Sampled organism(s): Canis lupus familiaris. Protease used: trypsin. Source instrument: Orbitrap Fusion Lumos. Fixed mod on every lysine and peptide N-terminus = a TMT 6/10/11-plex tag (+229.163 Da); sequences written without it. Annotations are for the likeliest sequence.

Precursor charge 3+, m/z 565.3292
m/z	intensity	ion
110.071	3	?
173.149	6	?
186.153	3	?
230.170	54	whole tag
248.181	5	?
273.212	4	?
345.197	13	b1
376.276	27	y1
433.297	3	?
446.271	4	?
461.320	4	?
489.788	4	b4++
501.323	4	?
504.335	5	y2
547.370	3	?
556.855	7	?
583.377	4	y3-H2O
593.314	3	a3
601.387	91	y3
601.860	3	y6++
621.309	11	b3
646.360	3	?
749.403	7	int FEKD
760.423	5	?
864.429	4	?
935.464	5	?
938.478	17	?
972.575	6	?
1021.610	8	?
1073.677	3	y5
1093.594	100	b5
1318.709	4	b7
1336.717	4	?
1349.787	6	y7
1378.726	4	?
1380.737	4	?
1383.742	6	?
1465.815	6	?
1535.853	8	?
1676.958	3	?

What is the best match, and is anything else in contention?
DFEKDPQK
How sure: 0.99

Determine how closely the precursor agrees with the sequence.
The calculated m/z is 565.3291, so the error is +0.1 ppm.